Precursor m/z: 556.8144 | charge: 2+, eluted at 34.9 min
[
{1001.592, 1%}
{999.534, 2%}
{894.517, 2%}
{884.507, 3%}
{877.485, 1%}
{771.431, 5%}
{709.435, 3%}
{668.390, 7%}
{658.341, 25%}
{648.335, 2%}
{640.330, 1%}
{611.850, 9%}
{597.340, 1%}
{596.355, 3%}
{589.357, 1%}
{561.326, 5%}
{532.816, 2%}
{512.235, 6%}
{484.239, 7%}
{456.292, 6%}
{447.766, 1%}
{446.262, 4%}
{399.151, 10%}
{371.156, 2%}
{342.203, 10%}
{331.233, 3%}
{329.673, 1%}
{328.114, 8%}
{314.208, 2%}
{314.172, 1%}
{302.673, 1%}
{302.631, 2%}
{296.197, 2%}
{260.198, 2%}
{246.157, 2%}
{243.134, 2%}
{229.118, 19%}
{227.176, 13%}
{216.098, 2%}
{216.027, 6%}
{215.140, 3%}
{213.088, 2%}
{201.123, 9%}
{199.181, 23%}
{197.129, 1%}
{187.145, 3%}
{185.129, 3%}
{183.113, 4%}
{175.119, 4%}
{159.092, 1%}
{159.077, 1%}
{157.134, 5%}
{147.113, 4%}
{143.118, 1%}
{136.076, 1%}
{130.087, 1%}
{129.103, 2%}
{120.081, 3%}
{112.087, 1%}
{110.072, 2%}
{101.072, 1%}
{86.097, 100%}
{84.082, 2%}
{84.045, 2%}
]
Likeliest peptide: IDLLPDDALK
Chance of being right: 99%
Modified residues: none | Calculated monoisotopic mass: 1111.6125 Da | Cleavages seen: 8 of 9 | Source protein: UTP--glucose-1-phosphate uridylyltransferase (EmuJ_000843500, A0A068Y7S5) | Location: 64-73 | Species: Echinococcus multilocularis | Neutral mass: 1111.614 Da
Peak labels:
84.082 → immonium K-NH3
86.097 → immonium L/I
129.103 → y1-H2O+
130.087 → y1-NH3+
147.113 → y1+
157.134 → int AL-CO
185.129 → int AL
199.181 → int LL-CO
201.123 → a2+
213.088 → int PD
227.176 → int LL
229.118 → b2+
260.198 → y2+
314.208 → a3+
328.114 → int PDD
329.673 → y6++
331.233 → y3+
342.203 → b3+
399.151 → int PDDA
446.262 → y4+
512.235 → int PDDAL
640.330 → y6-H2O+
658.341 → y6+
771.431 → y7+
884.507 → y8+
999.534 → y9+

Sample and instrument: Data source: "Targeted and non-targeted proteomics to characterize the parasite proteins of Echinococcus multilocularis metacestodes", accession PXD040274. The biological material was derived from Echinococcus multilocularis. Sample details: material: metacestode vesicle tissue; method: nanoLC C18, Q Exactive, data-dependent label-free. Proteolysis: trypsin. Fragmented using HCD.